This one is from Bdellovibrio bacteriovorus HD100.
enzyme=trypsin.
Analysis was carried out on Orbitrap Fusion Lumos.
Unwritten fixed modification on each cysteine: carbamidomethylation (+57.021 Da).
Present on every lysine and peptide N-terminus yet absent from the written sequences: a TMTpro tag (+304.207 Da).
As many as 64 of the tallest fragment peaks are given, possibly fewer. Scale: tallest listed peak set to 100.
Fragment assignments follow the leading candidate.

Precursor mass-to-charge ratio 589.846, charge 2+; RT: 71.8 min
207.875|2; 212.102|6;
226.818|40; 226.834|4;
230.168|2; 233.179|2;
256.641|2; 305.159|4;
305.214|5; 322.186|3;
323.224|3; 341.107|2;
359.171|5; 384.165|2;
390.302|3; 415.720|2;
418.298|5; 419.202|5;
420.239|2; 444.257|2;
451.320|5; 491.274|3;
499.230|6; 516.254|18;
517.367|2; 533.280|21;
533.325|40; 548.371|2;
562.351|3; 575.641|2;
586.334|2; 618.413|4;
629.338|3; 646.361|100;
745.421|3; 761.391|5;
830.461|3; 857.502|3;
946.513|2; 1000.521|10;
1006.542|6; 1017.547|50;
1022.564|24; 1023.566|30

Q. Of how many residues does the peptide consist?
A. It contains 7 residues.

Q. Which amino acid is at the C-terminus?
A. That is arginine (R).

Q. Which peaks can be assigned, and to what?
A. y2+ +FR (322.19), y4+ +PN (533.28), y5+ +I (646.36), y6+ +D (761.39), b1+ +I (418.30), b2+ +D (533.33), b5+ +IPN (857.50), y2-NH3+ (305.16), y3-NH3+ (419.20), y4-NH3+ (516.25), y5-NH3+ (629.34), a1+ (390.30), a3+ (618.41), int. PN (212.10), int. PNF (359.17), whole tag (305.21)

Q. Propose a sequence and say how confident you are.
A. IDIPNFR [fairly high]

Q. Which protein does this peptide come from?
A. Stress response protein (yhbH, Q6MR69), residues 47 to 53.

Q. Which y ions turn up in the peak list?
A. y2, y4, y5 and y6.

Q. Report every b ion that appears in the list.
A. b1, b2 and b5.